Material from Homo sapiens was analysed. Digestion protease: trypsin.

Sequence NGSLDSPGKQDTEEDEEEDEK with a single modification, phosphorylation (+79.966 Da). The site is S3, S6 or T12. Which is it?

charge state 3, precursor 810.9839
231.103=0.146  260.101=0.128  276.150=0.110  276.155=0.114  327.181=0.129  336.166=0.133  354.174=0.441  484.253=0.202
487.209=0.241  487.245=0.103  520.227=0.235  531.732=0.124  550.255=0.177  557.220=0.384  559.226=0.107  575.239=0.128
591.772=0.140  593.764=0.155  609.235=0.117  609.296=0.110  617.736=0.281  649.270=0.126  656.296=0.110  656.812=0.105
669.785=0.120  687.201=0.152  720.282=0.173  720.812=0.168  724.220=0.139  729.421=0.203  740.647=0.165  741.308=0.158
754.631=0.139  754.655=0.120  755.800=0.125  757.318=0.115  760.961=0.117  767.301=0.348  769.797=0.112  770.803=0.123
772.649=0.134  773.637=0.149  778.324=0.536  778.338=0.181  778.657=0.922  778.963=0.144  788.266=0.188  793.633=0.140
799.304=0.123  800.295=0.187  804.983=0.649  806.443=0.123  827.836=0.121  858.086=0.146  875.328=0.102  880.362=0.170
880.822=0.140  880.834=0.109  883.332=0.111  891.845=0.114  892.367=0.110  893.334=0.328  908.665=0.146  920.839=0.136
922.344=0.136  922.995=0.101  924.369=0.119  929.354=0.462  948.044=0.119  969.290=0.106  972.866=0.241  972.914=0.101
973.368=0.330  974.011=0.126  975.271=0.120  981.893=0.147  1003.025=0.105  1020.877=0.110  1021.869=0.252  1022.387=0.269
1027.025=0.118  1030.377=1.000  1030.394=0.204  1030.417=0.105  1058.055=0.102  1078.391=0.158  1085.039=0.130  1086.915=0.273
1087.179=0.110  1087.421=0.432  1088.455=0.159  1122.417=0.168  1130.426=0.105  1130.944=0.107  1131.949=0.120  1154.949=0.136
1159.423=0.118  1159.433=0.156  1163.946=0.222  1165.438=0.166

Evidence: b11(2+) at 550.255, y12(2+) at 788.266 and y15(2+) at 929.354. Fits T12. Does not fit S6. T12, not S3, is consistent with y15(2+) at 929.354, y17(2+) at 1030.377 and y18(2+) at 1086.915. The modified residue is T12: NGSLDSPGKQDT[+79.9663]EEDEEEDEK.

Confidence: 0.99
Ions assigned: 276.155 (y2), 520.227 (y4), 649.270 (y5), 778.324 (y6), 893.334 (y7), 1022.387 (y8), 788.266 (y12(2+)), 880.822 (y14(2+)), 929.354 (y15(2+)), 972.866 (y16(2+)), 1030.377 (y17(2+)), 1086.915 (y18(2+)), 1130.426 (y19(2+)), 487.209 (b5), 550.255 (b11(2+)), 769.797 (b14(2+)), 891.845 (b16(2+)), 1020.877 (b18(2+)), 1078.391 (b19(2+)), 875.328 (y7-H2O), 617.736 (y10-H3PO4(2+)), 880.362 (y15-H3PO4(2+)), 920.839 (y15-NH3(2+)), 1021.869 (y17-NH3(2+)), 354.174 (b4-H2O), 557.220 (b6-NH3), 591.772 (b12-H3PO4(2+)), 656.296 (b13-H3PO4(2+)), 720.812 (b14-H3PO4(2+)), 883.332 (b16-NH3(2+)), 804.983 (prec-H2O(3+)), 973.368 (y16(2+) M+1), 1087.421 (y18(2+) M+1)